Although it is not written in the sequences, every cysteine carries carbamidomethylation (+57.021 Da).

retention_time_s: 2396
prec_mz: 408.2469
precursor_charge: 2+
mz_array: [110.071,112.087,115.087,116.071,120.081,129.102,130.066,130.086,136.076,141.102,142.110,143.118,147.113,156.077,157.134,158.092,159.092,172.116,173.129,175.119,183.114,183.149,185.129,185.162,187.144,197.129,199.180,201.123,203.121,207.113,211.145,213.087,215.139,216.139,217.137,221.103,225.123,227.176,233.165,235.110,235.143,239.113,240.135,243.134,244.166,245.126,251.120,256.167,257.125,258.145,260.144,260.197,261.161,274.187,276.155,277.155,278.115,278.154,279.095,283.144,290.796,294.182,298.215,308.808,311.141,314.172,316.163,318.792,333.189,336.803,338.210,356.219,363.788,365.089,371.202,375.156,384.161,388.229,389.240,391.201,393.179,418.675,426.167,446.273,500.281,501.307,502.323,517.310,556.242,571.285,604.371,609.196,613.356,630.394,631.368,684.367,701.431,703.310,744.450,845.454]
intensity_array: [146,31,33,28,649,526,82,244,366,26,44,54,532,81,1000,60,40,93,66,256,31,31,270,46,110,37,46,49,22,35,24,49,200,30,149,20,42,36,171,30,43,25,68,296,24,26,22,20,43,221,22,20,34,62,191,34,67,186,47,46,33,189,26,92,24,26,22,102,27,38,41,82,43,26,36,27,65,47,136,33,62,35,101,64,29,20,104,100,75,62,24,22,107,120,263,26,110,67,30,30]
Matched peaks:
  129.102 y1-H2O
  130.086 y1-NH3
  147.113 y1
  157.134 a2
  185.129 b2
  258.145 y2-H2O
  276.155 y2
  314.172 b3
  338.210 internal-IEL-H2O
  356.219 internal-IEL
  389.240 y3
  502.323 y4
  613.356 y5-H2O
  631.368 y5
  744.450 y6
Top candidate: AIELLEK (0.98)
Mods: none | Formula: C37H66N8O12 | Theoretical neutral mass: 814.4800 Da | Error: -0.9 ppm | Measured neutral mass: 814.479 Da | Order not shown by the fragments: none
Probably co-isolated: IALALASR (2+, m/z 407.76): y1 175.119, b3 298.215, y3 333.189, y4 446.273, y5 517.310, y6 630.394, y7 701.431

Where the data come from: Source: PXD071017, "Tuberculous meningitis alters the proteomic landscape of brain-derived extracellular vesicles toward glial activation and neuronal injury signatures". Origin (species): Oryctolagus cuniculus. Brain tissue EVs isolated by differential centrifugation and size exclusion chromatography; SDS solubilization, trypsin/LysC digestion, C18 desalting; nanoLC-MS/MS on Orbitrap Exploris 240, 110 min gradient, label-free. Experimental condition: material: brain-derived extracellular vesicles. Digested with trypsin. Measured on Orbitrap Exploris 240.